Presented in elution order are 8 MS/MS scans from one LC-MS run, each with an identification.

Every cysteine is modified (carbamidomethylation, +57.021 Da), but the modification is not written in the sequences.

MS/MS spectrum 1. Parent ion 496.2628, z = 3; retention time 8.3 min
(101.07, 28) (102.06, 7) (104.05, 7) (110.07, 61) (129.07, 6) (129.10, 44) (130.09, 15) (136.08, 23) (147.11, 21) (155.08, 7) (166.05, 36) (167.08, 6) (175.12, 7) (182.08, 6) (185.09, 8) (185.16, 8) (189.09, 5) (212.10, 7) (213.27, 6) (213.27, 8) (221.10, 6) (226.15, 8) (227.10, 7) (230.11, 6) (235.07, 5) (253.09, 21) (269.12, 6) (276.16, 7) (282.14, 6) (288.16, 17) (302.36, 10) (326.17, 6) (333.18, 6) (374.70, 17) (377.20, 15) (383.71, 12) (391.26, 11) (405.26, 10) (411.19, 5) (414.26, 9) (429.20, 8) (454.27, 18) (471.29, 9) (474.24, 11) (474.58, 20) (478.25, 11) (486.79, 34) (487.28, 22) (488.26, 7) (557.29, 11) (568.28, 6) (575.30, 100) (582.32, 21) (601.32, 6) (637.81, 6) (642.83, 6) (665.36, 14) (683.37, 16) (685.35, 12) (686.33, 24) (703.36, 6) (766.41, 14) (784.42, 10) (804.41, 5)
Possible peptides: {"KPEVQTTQPTTEK": "99%"}
Chemical formula: C63H107N17O24
Precursor error: -0.6 ppm
Bond coverage: 10 of 12
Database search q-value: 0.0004
Assignments: 101.07 -> immonium Q; 102.06 -> immonium E; 129.10 -> y1-H2O; 130.09 -> y1-NH3; 147.11 -> y1; 212.10 -> int QT-H2O; 226.15 -> b2; 227.10 -> int PE; 230.11 -> int QT; 276.16 -> y2; 288.16 -> y5++; 326.17 -> int PEV; 333.18 -> b6-H2O++; 377.20 -> y3; 383.71 -> b7-H2O++; 429.20 -> int PTTE; 454.27 -> b4; 478.25 -> y4; 557.29 -> y5-H2O; 575.30 -> y5; 582.32 -> b5; 665.36 -> b6-H2O; 683.37 -> b6; 685.35 -> y6-H2O; 686.33 -> y6-NH3; 703.36 -> y6; 766.41 -> b7-H2O; 784.42 -> b7; 804.41 -> y7

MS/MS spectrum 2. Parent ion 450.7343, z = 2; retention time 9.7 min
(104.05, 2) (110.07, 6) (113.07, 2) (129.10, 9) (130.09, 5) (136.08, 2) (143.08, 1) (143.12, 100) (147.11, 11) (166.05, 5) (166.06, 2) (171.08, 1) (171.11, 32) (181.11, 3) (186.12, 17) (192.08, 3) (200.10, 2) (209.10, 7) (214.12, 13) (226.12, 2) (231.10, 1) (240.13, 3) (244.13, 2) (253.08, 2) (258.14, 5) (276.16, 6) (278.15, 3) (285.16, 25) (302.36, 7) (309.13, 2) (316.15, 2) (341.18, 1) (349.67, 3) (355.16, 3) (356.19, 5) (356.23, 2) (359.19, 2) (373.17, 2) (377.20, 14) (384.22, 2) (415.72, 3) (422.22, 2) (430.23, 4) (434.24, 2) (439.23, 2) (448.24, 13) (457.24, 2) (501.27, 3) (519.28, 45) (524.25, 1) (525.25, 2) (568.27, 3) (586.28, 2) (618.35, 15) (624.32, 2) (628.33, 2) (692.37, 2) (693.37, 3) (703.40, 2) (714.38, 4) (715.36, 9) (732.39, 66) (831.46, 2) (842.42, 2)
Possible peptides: {"AHSDIVMK": "90%"}
Chemical formula: C38H65N11O12S
Precursor error: +0.6 ppm
Bond coverage: 4 of 7
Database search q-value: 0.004
Assignments: 104.05 -> immonium M; 110.07 -> immonium H; 129.10 -> y1-H2O; 130.09 -> y1-NH3; 147.11 -> y1; 181.11 -> a2; 209.10 -> b2; 278.15 -> y2; 524.25 -> b5; 692.37 -> y6

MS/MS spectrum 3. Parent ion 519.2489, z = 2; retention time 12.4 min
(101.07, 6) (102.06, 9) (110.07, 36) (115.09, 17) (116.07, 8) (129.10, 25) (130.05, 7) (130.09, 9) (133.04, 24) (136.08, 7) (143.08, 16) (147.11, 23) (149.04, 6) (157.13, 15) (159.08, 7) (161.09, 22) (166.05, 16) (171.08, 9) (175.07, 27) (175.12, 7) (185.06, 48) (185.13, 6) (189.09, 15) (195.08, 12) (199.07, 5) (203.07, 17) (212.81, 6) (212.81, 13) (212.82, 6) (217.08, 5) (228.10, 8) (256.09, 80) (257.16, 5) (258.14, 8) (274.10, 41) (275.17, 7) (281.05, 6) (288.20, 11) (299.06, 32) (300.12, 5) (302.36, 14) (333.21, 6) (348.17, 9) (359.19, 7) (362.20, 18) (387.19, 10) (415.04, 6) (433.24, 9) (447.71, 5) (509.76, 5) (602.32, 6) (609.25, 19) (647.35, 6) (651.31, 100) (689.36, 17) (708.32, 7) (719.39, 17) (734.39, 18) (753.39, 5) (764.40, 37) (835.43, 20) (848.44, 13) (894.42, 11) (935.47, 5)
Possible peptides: {"DSAIMSASQK": "99%"}
Chemical formula: C41H72N12O17S
Precursor error: -2.6 ppm
Bond coverage: 7 of 9
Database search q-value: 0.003
Assignments: 101.07 -> immonium Q; 129.10 -> y1-H2O; 130.09 -> y1-NH3; 147.11 -> y1; 157.13 -> int AI-CO; 159.08 -> int SA; 175.07 -> a2; 185.06 -> b2-H2O; 185.13 -> int AI; 203.07 -> b2; 256.09 -> b3-H2O; 257.16 -> y2-H2O; 258.14 -> y2-NH3; 274.10 -> b3; 275.17 -> y2; 359.19 -> a4; 362.20 -> y3; 387.19 -> b4; 433.24 -> y4; 651.31 -> y6; 764.40 -> y7; 835.43 -> y8

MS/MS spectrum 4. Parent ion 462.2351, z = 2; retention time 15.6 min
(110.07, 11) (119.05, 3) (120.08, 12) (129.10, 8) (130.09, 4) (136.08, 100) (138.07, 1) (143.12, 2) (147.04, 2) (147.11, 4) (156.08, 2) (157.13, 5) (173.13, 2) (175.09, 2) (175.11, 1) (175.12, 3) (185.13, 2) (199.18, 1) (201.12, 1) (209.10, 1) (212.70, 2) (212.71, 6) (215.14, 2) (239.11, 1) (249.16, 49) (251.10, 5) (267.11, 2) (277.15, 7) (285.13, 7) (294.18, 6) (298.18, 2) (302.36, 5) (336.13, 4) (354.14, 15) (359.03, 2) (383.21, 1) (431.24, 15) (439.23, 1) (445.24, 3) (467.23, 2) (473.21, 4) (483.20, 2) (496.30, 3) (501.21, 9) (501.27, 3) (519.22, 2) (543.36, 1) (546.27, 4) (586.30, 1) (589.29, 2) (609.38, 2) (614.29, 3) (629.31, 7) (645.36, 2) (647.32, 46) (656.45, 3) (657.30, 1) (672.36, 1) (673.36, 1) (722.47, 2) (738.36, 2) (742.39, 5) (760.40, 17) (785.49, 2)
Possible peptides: {"YLTDHFK": "99%"}
Chemical formula: C44H62N10O12
Precursor error: +0.8 ppm
Bond coverage: 6 of 6
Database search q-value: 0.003
Assignments: 110.07 -> immonium H; 120.08 -> immonium F; 129.10 -> y1-H2O; 130.09 -> y1-NH3; 136.08 -> immonium Y; 147.11 -> y1; 215.14 -> int LT; 249.16 -> a2; 277.15 -> b2; 285.13 -> int HF; 294.18 -> y2; 336.13 -> int TDH-H2O; 354.14 -> int TDH; 431.24 -> y3; 467.23 -> int LTDH; 501.21 -> int TDHF; 546.27 -> y4; 629.31 -> y5-H2O; 647.32 -> y5; 742.39 -> y6-H2O; 760.40 -> y6

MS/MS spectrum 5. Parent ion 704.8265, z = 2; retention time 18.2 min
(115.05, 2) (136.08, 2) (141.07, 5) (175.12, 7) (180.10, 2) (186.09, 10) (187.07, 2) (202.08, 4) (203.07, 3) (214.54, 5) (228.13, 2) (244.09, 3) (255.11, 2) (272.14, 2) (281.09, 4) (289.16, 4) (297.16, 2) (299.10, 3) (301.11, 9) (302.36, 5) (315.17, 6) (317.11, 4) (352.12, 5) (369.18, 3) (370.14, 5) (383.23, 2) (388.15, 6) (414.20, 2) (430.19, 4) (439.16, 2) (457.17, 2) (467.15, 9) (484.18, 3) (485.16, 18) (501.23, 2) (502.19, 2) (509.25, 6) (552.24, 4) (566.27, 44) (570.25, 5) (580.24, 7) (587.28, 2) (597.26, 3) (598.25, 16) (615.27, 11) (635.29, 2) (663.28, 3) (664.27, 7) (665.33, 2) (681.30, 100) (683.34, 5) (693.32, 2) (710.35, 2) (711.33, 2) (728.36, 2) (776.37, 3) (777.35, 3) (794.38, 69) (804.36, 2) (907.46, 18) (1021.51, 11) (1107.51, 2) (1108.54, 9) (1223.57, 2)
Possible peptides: {"GGADSNLIDGGYNR": "99%"}
Chemical formula: C57H89N19O23
Precursor error: +0.4 ppm
Bond coverage: 11 of 13
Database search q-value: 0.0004
Assignments: 115.05 -> b2; 136.08 -> immonium Y; 175.12 -> y1; 186.09 -> b3; 187.07 -> int AD; 202.08 -> int SN; 203.07 -> int DS; 228.13 -> int NL; 244.09 -> int GAD; 272.14 -> y2-NH3; 289.16 -> y2; 297.16 -> int SNL-H2O; 299.10 -> int DSN-H2O; 301.11 -> b4; 315.17 -> int SNL; 317.11 -> int DSN; 370.14 -> b5-H2O; 388.15 -> b5; 430.19 -> int DSNL; 484.18 -> b6-H2O; 485.16 -> b6-NH3; 502.19 -> b6; 509.25 -> y4; 566.27 -> y5; 587.28 -> a7; 597.26 -> b7-H2O; 598.25 -> b7-NH3; 615.27 -> b7; 663.28 -> y6-H2O; 664.27 -> y6-NH3; 681.30 -> y6; 710.35 -> b8-H2O; 711.33 -> b8-NH3; 728.36 -> b8; 776.37 -> y7-H2O; 777.35 -> y7-NH3; 794.38 -> y7; 907.46 -> y8; 1021.51 -> y9; 1108.54 -> y10; 1223.57 -> y11

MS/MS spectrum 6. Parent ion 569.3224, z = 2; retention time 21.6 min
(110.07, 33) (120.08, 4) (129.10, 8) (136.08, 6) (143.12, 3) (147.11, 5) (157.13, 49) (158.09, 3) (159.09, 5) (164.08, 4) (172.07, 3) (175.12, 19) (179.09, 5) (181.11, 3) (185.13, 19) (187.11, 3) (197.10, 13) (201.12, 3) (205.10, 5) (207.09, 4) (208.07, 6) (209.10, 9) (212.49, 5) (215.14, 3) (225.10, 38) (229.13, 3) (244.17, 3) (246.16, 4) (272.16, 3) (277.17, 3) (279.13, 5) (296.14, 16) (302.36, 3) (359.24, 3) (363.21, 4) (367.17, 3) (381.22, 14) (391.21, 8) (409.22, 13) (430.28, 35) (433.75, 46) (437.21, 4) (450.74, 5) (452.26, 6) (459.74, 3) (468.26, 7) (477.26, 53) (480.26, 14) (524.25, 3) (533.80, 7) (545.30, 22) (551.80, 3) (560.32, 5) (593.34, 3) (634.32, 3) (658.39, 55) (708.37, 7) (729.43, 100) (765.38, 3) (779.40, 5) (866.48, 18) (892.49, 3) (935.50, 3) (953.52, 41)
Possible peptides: {"AISHALDALAR": "99%"}
Chemical formula: C49H84N16O15
Precursor error: +0.0 ppm
Bond coverage: 10 of 10
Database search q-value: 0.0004
Assignments: 110.07 -> immonium H; 157.13 -> a2; 158.09 -> y1-NH3; 175.12 -> y1; 181.11 -> int HA-CO; 185.13 -> b2; 197.10 -> int SH-CO; 201.12 -> int IS; 207.09 -> int SH-H2O; 209.10 -> int HA; 225.10 -> int SH; 229.13 -> y2-NH3; 244.17 -> a3; 246.16 -> y2; 272.16 -> b3; 296.14 -> int SHA; 359.24 -> y3; 381.22 -> a4; 391.21 -> b4-H2O; 409.22 -> b4; 430.28 -> y4; 433.75 -> y8++; 437.21 -> int HALD; 452.26 -> a5; 468.26 -> y9-H2O++; 477.26 -> y9++; 480.26 -> b5; 533.80 -> y10++; 545.30 -> y5; 560.32 -> p-H2O++; 593.34 -> b6; 658.39 -> y6; 708.37 -> b7; 729.43 -> y7; 779.40 -> b8; 866.48 -> y8; 892.49 -> b9; 935.50 -> y9-H2O; 953.52 -> y9

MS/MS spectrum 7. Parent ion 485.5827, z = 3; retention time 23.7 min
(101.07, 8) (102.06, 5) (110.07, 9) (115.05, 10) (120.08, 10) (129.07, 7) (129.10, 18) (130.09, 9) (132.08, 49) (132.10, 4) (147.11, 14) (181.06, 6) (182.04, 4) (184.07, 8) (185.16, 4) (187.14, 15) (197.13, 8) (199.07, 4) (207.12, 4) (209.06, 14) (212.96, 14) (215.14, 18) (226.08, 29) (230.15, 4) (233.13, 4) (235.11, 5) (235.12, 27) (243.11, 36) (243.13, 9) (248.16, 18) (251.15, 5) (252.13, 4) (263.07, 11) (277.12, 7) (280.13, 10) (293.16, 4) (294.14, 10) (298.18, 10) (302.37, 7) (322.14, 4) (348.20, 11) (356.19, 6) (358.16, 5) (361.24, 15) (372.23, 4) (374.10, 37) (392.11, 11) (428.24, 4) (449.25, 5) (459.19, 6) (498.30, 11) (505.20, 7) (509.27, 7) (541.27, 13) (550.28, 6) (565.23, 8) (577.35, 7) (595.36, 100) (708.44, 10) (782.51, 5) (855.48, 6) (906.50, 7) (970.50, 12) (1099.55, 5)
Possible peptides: {"NQIEDM(ox)IPHITK": "99%"}
Chemical formula: C62H103N17O21S
Precursor error: +1.9 ppm
Bond coverage: 10 of 11
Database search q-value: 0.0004
Assignments: 101.07 -> immonium Q; 102.06 -> immonium E; 110.07 -> immonium H; 129.10 -> y1-H2O; 130.09 -> y1-NH3; 147.11 -> y1; 187.14 -> int IT-CO; 197.13 -> int IT-H2O; 207.12 -> int PH-CO; 215.14 -> int IT; 226.08 -> b2-NH3; 230.15 -> y2-H2O; 235.12 -> int PH; 243.11 -> b2; 243.13 -> int IE; 248.16 -> y2; 251.15 -> int HI; 263.07 -> int DM(ox); 298.18 -> y5++; 348.20 -> int IPH; 356.19 -> b3; 358.16 -> int IED; 361.24 -> y3; 374.10 -> int EDM(ox)-H2O; 392.11 -> int EDM(ox); 428.24 -> y7++; 449.25 -> int PHIT; 498.30 -> y4; 505.20 -> int IEDM(ox); 541.27 -> y9-H2O++; 550.28 -> y9++; 577.35 -> y5-H2O; 595.36 -> y5; 708.44 -> y6; 855.48 -> y7; 906.50 -> y8-CH4SO; 970.50 -> y8; 1099.55 -> y9

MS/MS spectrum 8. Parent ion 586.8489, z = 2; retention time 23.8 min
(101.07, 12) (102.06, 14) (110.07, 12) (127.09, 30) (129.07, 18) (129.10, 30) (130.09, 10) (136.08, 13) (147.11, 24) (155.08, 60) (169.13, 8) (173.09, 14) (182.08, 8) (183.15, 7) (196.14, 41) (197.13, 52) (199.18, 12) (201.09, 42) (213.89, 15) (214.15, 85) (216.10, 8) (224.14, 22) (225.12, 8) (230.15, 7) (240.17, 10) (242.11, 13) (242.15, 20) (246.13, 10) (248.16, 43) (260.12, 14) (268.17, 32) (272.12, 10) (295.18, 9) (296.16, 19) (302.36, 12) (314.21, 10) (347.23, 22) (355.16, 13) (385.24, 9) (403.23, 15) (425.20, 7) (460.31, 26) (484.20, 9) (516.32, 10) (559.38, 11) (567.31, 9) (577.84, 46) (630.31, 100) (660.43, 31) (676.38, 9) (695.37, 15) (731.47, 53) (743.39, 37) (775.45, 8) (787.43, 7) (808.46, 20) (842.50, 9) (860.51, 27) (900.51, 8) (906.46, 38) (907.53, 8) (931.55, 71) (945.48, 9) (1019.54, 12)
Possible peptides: {"QIAEATVLVTK": "99%"}
Chemical formula: C52H93N13O17
Precursor error: +1.7 ppm
Bond coverage: 9 of 10
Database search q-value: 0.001
Assignments: 101.07 -> a1; 102.06 -> immonium E; 129.10 -> y1-H2O; 130.09 -> y1-NH3; 147.11 -> y1; 173.09 -> int AT; 201.09 -> int AE; 214.15 -> a2; 224.14 -> b2-H2O; 225.12 -> b2-NH3; 230.15 -> y2-H2O; 242.15 -> b2; 248.16 -> y2; 272.12 -> int AEA; 295.18 -> b3-H2O; 296.16 -> b3-NH3; 314.21 -> int TVL; 347.23 -> y3; 385.24 -> int ATVL; 425.20 -> b4-NH3; 460.31 -> y4; 559.38 -> y5; 577.84 -> p-H2O++; 660.43 -> y6; 695.37 -> b7-H2O; 731.47 -> y7; 808.46 -> b8-H2O; 842.50 -> y8-H2O; 860.51 -> y8; 907.53 -> b9-H2O; 931.55 -> y9
Probable second peptide in the scan: GPLYLPEQEK, 2+, precursor 587.31. Ions: 155.08 -> b2; 268.17 -> b3; 630.31 -> y5; 743.39 -> y6; 906.46 -> y7; 1019.54 -> y8

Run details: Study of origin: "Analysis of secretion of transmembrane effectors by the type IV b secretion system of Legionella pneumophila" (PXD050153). Organism(s): Legionella pneumophila. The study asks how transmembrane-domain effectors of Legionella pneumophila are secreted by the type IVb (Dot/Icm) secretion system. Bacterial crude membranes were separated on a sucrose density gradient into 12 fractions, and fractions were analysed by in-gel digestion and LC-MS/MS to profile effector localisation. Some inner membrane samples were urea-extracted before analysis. Proteolytic enzyme: trypsin. Peptides were fragmented with HCD and the spectra were recorded on Q Exactive.